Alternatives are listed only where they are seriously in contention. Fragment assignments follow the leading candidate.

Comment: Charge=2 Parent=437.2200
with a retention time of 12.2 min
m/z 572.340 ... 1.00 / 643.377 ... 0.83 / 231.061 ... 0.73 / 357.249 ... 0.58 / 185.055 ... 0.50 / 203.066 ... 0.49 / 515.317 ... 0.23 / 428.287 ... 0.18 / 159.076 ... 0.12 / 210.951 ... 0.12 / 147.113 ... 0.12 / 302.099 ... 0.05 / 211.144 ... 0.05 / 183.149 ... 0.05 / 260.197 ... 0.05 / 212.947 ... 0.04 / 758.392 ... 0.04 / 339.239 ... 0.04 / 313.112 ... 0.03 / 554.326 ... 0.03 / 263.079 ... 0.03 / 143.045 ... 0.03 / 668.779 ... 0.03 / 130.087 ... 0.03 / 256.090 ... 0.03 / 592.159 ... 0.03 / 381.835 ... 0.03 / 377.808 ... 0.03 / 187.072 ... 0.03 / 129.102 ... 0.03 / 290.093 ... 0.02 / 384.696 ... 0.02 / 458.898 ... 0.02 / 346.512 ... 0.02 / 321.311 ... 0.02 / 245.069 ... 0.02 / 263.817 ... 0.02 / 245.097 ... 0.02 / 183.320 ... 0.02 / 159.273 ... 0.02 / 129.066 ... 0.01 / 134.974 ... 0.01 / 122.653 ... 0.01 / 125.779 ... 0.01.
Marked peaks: 129.066 -> int AG | 129.102 -> y1-H2O | 130.087 -> y1-NH3 | 147.113 -> y1 | 159.076 -> int SA | 183.149 -> int PL-CO | 187.072 -> int DA | 203.066 -> a2 | 211.144 -> int PL | 231.061 -> b2 | 260.197 -> y2 | 302.099 -> b3 | 339.239 -> y3-H2O | 357.249 -> y3 | 428.287 -> y4 | 515.317 -> y5 | 554.326 -> y6-H2O | 572.340 -> y6 | 643.377 -> y7
Likeliest peptide: DDAGSAPLK (prob. 99%)
PTMs: none; Calculated monoisotopic mass: 872.4240 Da; Intensity explained: 80%; Cleavages seen: 7 of 8; From protein: Basigin (BSG, P35613); Protein positions: 358-366; Protein's organism: Homo sapiens; Measured neutral mass: 872.425 Da

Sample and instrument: The sample was sourced from Homo sapiens. Precursor fragmentation: HCD.